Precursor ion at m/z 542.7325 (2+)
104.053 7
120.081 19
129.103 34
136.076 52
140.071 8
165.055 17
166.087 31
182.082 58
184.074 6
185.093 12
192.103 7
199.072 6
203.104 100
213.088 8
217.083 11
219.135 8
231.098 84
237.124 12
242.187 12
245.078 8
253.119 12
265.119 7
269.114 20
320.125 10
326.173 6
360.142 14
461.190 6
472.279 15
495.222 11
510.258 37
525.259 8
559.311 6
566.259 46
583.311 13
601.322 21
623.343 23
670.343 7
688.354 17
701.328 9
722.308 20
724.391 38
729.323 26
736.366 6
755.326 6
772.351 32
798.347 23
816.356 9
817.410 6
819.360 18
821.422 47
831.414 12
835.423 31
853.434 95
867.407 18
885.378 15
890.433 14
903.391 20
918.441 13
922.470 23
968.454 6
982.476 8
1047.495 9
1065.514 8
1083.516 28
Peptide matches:
#1 HEDLAYSSY [0.99]
Error: -0.4 ppm; Share of listed intensity explained: 22%; Organism: Homo sapiens
Peak labels:
104.053 7 unknown
120.081 19 unknown
129.103 34 unknown
136.076 52 imm Y
140.071 8 unknown
165.055 17 unknown
166.087 31 unknown
182.082 58 y1
184.074 6 unknown
185.093 12 unknown
192.103 7 unknown
199.072 6 unknown
203.104 100 unknown
213.088 8 unknown
217.083 11 unknown
219.135 8 unknown
231.098 84 unknown
237.124 12 unknown
242.187 12 unknown
245.078 8 unknown
253.119 12 unknown
265.119 7 unknown
269.114 20 y2
320.125 10 unknown
326.173 6 unknown
360.142 14 unknown
461.190 6 unknown
472.279 15 unknown
495.222 11 b4
510.258 37 unknown
525.259 8 unknown
559.311 6 unknown
566.259 46 b5
583.311 13 unknown
601.322 21 unknown
623.343 23 unknown
670.343 7 unknown
688.354 17 unknown
701.328 9 a6
722.308 20 unknown
724.391 38 unknown
729.323 26 b6
736.366 6 unknown
755.326 6 unknown
772.351 32 unknown
798.347 23 b7-H2O
816.356 9 b7
817.410 6 unknown
819.360 18 unknown
821.422 47 unknown
831.414 12 unknown
835.423 31 unknown
853.434 95 unknown
867.407 18 unknown
885.378 15 b8-H2O
890.433 14 unknown
903.391 20 b8
918.441 13 unknown
922.470 23 unknown
968.454 6 unknown
982.476 8 unknown
1047.495 9 unknown
1065.514 8 unknown
1083.516 28 unknown
Likely also present: TEETLKESF (2+), giving 166.087 (y1), 231.098 (b2), 253.119 (y2), 360.142 (b3), 461.190 (b4), 510.258 (y4), 623.343 (y5), 724.391 (y6), 831.414 (b7), 853.434 (y7), 918.441 (b8), 982.476 (y8)

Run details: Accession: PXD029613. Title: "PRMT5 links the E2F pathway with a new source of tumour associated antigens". The sample was prepared from Homo sapiens. Sample details: strain: HCT116; material: colon cancer cells. Measurement was carried out with no protease digestion. Instrument used: Orbitrap Fusion Lumos.